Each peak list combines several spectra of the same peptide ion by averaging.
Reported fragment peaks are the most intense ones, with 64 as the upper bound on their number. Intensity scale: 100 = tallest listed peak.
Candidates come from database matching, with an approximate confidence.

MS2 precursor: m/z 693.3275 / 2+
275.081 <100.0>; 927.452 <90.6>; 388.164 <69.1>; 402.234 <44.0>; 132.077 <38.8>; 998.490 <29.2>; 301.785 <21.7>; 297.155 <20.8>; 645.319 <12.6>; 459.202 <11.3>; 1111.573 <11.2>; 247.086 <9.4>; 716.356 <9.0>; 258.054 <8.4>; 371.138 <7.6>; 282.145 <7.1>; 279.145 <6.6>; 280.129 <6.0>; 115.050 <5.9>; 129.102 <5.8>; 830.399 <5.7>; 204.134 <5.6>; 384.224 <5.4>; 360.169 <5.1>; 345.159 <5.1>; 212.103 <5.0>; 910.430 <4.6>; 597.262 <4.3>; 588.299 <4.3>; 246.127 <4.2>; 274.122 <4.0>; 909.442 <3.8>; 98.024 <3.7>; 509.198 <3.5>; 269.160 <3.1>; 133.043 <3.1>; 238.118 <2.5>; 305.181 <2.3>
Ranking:
1. NC(cam)LAPNAGGEPTGK (confidence 99%)
Chemical formula: C56H92N18O21S; Intensity explained: 80%; Order not fixed by the main ion series: N1-C2, G9-E10, G13-K14
Fragment matches: 204.134 y(2), 305.181 y(3), 402.234 y(4), 588.299 y(6), 645.319 y(7), 716.356 y(8), 830.399 y(9), 927.452 y(10), 998.490 y(11), 1111.573 y(12), 275.081 b(2), 388.164 b(3), 459.202 b(4), 129.102 y(1)-H2O, 384.224 y(4)-H2O, 909.442 y(10)-H2O, 910.430 y(10)-NH3, 258.054 b(2)-NH3, 371.138 b(3)-NH3, 247.086 a(2), 360.169 a(3), 115.050 GG internal, 212.103 PN internal, 246.127 C(cam)L-CO internal, 274.122 C(cam)L internal, 345.159 C(cam)LA internal, 133.043 imm. C(cam)

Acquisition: Sample source (organism): Escherichia coli. Note that fragmentation was by HCD.